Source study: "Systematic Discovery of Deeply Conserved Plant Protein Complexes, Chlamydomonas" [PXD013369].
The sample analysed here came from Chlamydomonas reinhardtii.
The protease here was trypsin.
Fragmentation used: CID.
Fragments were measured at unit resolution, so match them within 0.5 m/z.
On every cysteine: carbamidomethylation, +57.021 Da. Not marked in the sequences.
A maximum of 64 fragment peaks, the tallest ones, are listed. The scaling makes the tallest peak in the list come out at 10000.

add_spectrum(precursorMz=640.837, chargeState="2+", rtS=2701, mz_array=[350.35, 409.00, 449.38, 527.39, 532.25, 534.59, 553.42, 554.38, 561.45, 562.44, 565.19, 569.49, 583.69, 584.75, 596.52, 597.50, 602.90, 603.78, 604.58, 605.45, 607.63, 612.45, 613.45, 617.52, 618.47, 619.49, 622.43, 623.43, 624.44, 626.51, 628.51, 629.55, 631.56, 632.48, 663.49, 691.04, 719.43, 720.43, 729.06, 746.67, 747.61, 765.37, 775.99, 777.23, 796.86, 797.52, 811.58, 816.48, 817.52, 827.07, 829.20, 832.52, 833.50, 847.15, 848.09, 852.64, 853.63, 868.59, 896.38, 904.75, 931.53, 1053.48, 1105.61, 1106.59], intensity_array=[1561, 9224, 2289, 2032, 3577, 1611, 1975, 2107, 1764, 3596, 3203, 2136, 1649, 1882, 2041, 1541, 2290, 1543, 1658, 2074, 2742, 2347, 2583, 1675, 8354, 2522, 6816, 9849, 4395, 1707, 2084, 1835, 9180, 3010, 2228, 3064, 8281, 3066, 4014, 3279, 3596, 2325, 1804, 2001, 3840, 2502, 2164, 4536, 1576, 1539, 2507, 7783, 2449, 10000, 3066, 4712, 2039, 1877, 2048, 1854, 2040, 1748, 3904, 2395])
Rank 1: FAMVLTGEASVR
Confidence: almost certain
Modifications: none; Elemental formula: C56H93N15O17S; Cleavages seen: 5 of 11; From protein: Cupin type-2 domain-containing protein (CHLRE_06g290000v5, A0A2K3DQ72); Precursor neutral mass: 1279.659 Da
Ions assigned: 631.56 is prec-H2O²⁺, 618.47 is y6, 719.43 is y7, 832.52 is y8, 562.44 is b5, 619.49 is y6 isotope, 833.50 is y8 isotope, 449.38 is b4, 663.49 is b6, 931.53 is y9, 561.45 is y5, 350.35 is b3